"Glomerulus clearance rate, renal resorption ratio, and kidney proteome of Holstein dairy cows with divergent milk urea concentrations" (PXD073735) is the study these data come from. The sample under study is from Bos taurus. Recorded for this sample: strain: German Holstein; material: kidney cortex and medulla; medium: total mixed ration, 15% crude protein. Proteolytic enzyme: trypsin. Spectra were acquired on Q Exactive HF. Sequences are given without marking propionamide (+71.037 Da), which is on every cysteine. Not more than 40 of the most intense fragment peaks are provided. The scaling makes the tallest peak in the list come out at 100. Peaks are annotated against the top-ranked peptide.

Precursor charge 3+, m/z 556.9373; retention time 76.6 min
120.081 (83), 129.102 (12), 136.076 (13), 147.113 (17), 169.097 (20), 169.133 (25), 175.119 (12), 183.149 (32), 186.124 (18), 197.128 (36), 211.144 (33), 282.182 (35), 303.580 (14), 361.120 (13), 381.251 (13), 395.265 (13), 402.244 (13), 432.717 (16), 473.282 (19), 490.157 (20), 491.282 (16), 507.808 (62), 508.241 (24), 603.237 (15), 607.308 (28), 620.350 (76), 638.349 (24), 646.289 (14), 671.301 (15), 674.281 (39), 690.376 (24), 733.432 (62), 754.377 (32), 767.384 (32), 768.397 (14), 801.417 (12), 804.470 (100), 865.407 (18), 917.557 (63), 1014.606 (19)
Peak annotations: y1 +K 147.113, y4 +DM[+15.9949]V 508.241, y5 +V 607.308, y6 +F 754.377, b3 +CGE 361.120, b4 +E 490.157, b5 +I 603.237, b6 +A 674.281, y1-18 129.102, y6-64 690.376, y7-17 865.407, y7-18^2 432.717, imm(F) 120.081
Putative peptide: CGEEIALQFVDM[+15.9949]VK
Confidence in the match: 0.99
Molecular formula: C72H117N17O24S2
Theoretical neutral mass: 1667.7899 Da
Precursor mass error: +0.1 ppm
Matched intensity: 30%
Backbone bonds with an ion: 8 of 13
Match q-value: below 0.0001
Protein's organism: Bos taurus
Measured neutral mass: 1667.790 Da
Residues whose order the peaks leave open: C1-E3, L7-Q8, D11-V13
Apparently also in the isolation window: VPLALFALNR (2+, m/z 557.34): y1 175.119, b2 197.128, y3 402.244, y4 473.282, y5 620.350, y6 733.432, y7 804.470, y8 917.557, y9 1014.606